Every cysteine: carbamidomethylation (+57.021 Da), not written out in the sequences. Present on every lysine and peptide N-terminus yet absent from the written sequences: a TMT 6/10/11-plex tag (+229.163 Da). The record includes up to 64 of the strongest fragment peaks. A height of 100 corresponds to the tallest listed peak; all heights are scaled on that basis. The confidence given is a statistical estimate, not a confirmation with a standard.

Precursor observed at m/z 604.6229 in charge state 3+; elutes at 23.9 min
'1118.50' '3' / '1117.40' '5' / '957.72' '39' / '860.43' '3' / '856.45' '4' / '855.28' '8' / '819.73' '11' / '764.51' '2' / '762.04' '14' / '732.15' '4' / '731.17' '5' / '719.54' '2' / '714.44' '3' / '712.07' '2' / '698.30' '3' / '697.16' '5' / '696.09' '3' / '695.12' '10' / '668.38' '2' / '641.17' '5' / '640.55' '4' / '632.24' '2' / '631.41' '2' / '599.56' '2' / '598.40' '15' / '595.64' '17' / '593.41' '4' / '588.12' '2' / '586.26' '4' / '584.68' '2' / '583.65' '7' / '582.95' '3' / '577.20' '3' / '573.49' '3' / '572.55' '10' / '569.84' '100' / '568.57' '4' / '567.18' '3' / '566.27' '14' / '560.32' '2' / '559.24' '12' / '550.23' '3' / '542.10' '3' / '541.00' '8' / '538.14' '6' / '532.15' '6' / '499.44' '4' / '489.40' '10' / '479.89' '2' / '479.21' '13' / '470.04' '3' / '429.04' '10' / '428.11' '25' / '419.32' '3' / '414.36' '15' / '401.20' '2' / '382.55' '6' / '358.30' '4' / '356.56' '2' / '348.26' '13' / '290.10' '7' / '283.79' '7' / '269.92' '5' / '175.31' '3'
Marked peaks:
- y2, 290.10
- y4, 532.15
- y6, 731.17
- y7, 860.43
- y8, 957.72
- y8(2+), 479.21
- y9, 1117.40
- y9(2+), 559.24
- b1, 358.30
- b3, 566.27
- b4, 695.12
- b4(2+), 348.26
- b5, 855.28
- b5(2+), 428.11
- b7(2+), 541.00
- b10(2+), 697.16
- b11(2+), 762.04
- b12(2+), 819.73
- y5-NH3, 586.26
- a3, 538.14
- b3 isotope, 567.18
- b4 isotope, 696.09
- b5 isotope, 856.45
- y9 isotope, 1118.50
Suggested sequence: QAHECPEQALEDR
Reliability: 0.99
Next best: none close
Mods: only the fixed ones; Mass error: -0.1 ppm; Explained intensity: 44%; Backbone bonds with an ion: 10 of 12; Source protein: Neuropilin and tolloid-like protein 2 (Neto2, Q8BNJ6); Species: Mus musculus; Residues the ladder does not order: A2-H3, Q8-A9

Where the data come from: The study covers Homo sapiens and Mus musculus. Urea lysis, reduction/alkylation, methanol-chloroform precipitation, LysC/trypsin digestion, TMT10-plex labelling, basic-pH reversed-phase fractionation (12 fractions), nanoLC C18 with SPS-MS3 on an Orbitrap Fusion. Experimental condition: material: hippocampus; tmt channels: Ubqln2 knockout and wild type littermates mixed; method: TMT10-plex SPS-MS3, Orbitrap Fusion; fraction: 4. Proteolysis: trypsin. The fragments were produced by CID. Fragment tolerance: 0.5 m/z.